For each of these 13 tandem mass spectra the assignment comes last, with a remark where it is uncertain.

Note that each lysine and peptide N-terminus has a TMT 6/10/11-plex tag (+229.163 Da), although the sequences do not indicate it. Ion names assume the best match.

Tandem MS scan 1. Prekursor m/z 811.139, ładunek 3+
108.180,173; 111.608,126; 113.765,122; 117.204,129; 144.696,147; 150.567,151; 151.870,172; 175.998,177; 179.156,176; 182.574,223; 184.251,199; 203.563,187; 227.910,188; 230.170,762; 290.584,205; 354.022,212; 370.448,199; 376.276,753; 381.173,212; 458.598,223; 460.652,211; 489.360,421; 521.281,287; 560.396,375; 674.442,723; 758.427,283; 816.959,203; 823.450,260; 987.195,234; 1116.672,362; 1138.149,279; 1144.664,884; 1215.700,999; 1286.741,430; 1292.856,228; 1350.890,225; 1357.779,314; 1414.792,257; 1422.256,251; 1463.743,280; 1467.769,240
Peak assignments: 376.276 -> y1, 489.360 -> y2, 560.396 -> y3, 674.442 -> y4, 1144.664 -> b6, 1215.700 -> b7, 1286.741 -> b8, 1357.779 -> b9, 1414.792 -> b10, 1116.672 -> a6, 230.170 -> cleaved tag
Leading candidate: EKEEGLAAAGETINALK
Match confidence: very high
Cleavages seen: 9 of 16 | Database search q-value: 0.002

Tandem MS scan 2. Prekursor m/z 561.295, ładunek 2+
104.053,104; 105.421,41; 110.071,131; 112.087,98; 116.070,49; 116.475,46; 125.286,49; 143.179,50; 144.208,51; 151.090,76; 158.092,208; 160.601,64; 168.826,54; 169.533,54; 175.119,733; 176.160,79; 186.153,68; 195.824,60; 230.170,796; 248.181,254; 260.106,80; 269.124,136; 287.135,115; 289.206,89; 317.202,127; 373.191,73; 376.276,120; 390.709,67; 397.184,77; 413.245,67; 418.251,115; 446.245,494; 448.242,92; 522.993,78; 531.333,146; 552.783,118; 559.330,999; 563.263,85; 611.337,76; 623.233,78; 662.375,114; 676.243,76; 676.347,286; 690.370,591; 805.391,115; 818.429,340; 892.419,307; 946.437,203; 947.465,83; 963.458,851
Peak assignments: 175.119 -> y1, 563.263 -> y4, 676.347 -> y5, 805.391 -> y6, 317.202 -> b1, 446.245 -> b2, 559.330 -> b3, 690.370 -> b4, 818.429 -> b5, 947.465 -> b6, 158.092 -> y1-17, 287.135 -> y2-17, 289.206 -> a1, 418.251 -> a2, 531.333 -> a3, 662.375 -> a4, 552.783 -> precursor-17(2+), 260.106 -> MQ internal, 373.191 -> LMQ internal, 104.053 -> imm M, 112.087 -> imm R-17, 230.170 -> cleaved tag
Leading candidate: SELMQER
Match confidence: high
Cleavages seen: 6 of 6 | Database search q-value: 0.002

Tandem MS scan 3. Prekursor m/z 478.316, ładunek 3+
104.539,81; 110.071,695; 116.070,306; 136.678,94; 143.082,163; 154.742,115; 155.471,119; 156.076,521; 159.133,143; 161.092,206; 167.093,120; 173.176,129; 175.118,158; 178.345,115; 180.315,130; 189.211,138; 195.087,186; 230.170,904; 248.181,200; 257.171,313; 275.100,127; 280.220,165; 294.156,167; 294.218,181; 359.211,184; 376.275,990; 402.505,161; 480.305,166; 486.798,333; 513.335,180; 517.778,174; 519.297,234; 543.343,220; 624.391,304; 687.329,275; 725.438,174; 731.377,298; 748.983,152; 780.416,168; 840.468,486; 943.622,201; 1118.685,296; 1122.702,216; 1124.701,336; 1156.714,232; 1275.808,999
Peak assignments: none
Leading candidate: no confident match

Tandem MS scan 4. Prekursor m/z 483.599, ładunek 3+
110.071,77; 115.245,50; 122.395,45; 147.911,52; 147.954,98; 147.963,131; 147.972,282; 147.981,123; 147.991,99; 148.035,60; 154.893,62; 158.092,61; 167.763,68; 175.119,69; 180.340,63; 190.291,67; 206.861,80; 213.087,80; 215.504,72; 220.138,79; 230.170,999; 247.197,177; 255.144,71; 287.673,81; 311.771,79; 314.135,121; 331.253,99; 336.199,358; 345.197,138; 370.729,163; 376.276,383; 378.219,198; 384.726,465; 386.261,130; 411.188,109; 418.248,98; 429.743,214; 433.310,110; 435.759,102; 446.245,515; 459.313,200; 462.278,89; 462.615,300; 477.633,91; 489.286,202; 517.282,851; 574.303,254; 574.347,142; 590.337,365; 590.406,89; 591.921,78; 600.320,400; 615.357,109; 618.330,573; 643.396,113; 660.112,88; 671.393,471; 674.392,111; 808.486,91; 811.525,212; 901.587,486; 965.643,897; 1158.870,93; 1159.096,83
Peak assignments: none
Leading candidate: no peptide assigned

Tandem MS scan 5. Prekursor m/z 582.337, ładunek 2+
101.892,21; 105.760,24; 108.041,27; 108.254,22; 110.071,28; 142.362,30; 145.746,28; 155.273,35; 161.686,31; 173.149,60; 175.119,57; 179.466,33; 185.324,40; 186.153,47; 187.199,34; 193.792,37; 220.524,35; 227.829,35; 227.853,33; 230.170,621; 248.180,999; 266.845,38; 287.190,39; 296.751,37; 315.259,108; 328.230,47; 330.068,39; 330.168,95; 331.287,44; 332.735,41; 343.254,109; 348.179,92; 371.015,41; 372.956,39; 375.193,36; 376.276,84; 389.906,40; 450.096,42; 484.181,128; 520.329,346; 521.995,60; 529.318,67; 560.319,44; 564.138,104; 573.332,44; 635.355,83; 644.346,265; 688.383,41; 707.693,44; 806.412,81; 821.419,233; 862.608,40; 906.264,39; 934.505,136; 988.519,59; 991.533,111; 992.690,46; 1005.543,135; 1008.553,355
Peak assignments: none
Leading candidate: no confident match

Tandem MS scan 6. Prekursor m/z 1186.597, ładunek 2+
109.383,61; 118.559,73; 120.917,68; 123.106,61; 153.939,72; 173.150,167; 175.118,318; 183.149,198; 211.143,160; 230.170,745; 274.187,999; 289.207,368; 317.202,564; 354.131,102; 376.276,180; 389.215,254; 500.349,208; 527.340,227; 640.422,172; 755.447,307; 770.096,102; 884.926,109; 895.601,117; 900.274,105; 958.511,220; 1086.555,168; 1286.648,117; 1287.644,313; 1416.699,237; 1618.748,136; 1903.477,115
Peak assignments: 175.118 -> y1, 274.187 -> y2, 389.215 -> y3, 1286.648 -> y10, 317.202 -> b1, 527.340 -> b3, 640.422 -> b4, 755.447 -> b5, 1086.555 -> b8, 289.207 -> a1, 183.149 -> PL-28 internal, 211.143 -> PL internal, 230.170 -> cleaved tag
Leading candidate: SPLLDSDEPLVYFYDDVR
Match confidence: high
Cleavages seen: 8 of 17 | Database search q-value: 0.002

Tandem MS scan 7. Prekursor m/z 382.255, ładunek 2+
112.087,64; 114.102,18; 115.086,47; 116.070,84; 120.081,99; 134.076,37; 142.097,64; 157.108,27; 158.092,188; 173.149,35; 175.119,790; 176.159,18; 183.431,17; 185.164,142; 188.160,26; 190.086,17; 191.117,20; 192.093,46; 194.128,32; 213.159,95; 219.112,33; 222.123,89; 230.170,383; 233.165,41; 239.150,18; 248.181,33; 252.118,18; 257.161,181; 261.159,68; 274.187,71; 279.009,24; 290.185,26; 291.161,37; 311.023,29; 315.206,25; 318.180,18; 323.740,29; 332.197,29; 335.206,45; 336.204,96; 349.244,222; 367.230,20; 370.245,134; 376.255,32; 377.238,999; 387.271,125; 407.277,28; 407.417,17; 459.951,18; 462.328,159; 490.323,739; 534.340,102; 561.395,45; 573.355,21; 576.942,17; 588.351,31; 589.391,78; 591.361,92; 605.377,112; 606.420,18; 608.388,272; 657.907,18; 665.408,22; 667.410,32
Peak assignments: none
Leading candidate: not identified

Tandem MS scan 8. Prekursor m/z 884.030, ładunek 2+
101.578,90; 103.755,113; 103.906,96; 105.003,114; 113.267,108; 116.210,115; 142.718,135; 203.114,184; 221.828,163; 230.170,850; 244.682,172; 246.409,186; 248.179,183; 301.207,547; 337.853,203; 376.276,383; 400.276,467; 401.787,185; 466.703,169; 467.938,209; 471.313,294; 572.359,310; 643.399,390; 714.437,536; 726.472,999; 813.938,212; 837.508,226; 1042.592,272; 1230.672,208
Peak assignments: 376.276 -> y1, 726.472 -> y5, 301.207 -> b1, 400.276 -> b2, 471.313 -> b3, 572.359 -> b4, 643.399 -> b5, 714.437 -> b6, 837.508 -> y6-17, 230.170 -> cleaved tag
Leading candidate: AVATAAQAQPGPVK
Match confidence: very high
Cleavages seen: 8 of 13 | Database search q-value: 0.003

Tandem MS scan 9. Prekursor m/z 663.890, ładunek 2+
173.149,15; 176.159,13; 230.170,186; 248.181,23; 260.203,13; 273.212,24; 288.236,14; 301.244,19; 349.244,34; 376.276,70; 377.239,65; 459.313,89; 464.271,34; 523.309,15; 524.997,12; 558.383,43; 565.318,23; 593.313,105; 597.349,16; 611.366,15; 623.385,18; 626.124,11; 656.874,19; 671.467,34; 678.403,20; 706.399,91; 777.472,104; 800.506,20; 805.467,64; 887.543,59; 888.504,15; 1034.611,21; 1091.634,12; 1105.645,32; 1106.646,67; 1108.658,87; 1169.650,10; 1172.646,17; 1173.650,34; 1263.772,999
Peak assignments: none
Leading candidate: not identified

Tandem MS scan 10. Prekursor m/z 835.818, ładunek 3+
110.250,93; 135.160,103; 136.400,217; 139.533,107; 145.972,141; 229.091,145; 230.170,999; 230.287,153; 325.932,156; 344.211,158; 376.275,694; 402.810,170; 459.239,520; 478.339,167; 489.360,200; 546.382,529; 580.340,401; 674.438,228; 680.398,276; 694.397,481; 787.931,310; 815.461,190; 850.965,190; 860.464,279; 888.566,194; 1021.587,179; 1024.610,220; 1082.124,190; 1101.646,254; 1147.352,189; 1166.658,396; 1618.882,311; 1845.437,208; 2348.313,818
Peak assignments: 376.275 -> y1, 489.360 -> y2, 546.382 -> y3, 674.438 -> y4, 888.566 -> y6, 344.211 -> b1, 459.239 -> b2, 580.340 -> b6(2+), 694.397 -> b8(2+), 850.965 -> b11-18(2+), 230.170 -> cleaved tag
Leading candidate: NDTLEKVEETTLQGLK
Match confidence: very high
Cleavages seen: 9 of 15 | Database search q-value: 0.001

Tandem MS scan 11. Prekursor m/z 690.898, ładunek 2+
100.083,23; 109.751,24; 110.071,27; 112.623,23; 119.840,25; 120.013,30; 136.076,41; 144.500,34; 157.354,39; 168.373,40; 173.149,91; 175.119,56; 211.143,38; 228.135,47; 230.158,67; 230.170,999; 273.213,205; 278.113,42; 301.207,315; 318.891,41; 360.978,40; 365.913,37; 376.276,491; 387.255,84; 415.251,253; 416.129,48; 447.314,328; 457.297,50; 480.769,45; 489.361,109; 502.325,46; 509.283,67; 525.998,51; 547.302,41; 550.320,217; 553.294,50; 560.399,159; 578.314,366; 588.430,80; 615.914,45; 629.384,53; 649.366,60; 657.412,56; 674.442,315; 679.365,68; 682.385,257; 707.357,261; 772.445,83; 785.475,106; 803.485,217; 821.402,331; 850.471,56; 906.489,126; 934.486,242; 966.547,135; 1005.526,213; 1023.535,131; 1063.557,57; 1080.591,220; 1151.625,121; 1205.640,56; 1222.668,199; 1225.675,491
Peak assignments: none
Leading candidate: unknown

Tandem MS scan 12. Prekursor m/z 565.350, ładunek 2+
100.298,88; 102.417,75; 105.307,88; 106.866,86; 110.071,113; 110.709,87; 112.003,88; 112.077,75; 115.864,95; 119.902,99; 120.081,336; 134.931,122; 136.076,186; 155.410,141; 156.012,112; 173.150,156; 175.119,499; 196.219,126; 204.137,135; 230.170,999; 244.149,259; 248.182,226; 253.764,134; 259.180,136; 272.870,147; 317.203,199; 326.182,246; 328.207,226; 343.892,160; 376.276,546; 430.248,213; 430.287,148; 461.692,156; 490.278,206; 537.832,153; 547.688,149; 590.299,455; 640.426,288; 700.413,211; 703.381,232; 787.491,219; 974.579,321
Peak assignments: 175.119 -> y1, 490.278 -> y4, 700.413 -> y6, 317.203 -> b1, 430.287 -> b2, 640.426 -> b4, 787.491 -> b5, 326.182 -> y3-17, 120.081 -> imm F, 230.170 -> cleaved tag
Leading candidate: SLPIFPAR
Match confidence: moderate

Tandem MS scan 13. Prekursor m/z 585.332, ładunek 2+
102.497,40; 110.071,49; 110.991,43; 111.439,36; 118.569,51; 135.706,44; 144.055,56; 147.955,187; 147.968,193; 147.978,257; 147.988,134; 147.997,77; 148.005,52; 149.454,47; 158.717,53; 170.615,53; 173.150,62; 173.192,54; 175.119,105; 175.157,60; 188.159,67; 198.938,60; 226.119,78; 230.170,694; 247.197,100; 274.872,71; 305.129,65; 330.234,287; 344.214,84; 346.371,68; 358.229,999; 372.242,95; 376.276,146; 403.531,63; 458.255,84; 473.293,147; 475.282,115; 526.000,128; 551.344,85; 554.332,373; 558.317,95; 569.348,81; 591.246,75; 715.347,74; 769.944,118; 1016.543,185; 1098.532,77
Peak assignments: none
Leading candidate: no confident match

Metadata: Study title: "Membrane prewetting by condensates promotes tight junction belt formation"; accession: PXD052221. The sample analysed here came from Canis lupus familiaris. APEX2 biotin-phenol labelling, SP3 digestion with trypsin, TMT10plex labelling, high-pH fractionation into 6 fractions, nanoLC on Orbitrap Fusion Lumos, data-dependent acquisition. The proteins had been digested by trypsin. Spectra from Orbitrap Fusion Lumos.